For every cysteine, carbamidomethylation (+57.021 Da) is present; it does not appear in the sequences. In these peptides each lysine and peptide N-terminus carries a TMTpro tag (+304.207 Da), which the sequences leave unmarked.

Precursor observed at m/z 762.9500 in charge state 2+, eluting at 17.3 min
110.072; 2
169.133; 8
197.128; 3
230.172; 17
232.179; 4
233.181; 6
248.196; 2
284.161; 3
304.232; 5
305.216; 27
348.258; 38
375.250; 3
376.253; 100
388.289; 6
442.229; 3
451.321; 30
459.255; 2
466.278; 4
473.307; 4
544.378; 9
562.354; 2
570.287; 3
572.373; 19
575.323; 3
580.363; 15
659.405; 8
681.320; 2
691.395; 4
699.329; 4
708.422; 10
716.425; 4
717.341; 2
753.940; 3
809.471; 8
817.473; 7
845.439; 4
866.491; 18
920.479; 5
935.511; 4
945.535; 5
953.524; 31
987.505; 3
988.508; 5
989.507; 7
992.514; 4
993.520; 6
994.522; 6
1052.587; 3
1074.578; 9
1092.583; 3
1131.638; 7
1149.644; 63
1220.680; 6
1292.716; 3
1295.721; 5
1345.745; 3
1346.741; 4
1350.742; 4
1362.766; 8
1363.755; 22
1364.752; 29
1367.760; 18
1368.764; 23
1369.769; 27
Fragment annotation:
376.253: b1
1149.644: y8
348.258: a1
953.524: y6
451.321: y1
305.216: cleaved tag
572.373: b3
866.491: y5
580.363: y2
708.422: y3
544.378: a3
1074.578: b8
809.471: y4
659.405: b4
169.133: int PV-CO
817.473: b6
1131.638: y8-H2O
945.535: b7
473.307: b2
691.395: y3-NH3
716.425: b5
935.511: y6-H2O
753.940: prec-H2O++
197.128: int PV
570.287: int PVSGTQ
1052.587: y7
575.323: y8++
284.161: int PVS
442.229: int PVSGT
562.354: y2-H2O
Rank 1: APVSGTQEK (confidence 99%)
Mods: only the fixed ones; Formula: C54[13C]14H115N13[15N]4O21; Intensity explained: 64%; Cleavages seen: 8 of 8; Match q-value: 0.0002; From protein: RAF proto-oncogene serine/threonine-protein kinase (RAF1, P04049); Protein positions: 319-327; Species: Homo sapiens; Residues whose order the peaks leave open: none

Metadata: The material is from Homo sapiens. Experimental condition: material: cells. enzyme=trypsin. The peptide ions were fragmented by HCD.